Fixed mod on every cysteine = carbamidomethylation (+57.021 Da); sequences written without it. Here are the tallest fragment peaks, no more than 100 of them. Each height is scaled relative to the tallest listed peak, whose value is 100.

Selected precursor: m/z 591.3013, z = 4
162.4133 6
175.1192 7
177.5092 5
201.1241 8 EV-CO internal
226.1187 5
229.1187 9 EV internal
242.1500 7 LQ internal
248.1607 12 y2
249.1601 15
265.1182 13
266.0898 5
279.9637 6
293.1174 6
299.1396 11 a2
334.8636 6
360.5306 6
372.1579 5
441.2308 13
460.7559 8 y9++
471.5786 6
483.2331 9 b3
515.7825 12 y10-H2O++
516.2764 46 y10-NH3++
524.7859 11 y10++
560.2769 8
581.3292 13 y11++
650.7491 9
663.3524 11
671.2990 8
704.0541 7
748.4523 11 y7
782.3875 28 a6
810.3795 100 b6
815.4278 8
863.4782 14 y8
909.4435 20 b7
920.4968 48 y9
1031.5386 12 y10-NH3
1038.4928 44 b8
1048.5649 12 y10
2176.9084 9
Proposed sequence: YYRPTEVEYLQGDSTKALTK
How sure: high, 99%
Explained intensity: 73% | Bond coverage: 10 of 19 | Protein: GDP-mannose 4,6 dehydratase (gmds, A0A1S3KJC7) | Position in protein: 328-347 | Species: Salmo salar | Measured neutral mass: 2361.176 Da

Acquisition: Taxonomy: Salmo salar. Sample details: material: skin mucus; time: 7 weeks of feeding. The proteins had been digested by trypsin. MS2 spectra: HCD, acquired on Q Exactive.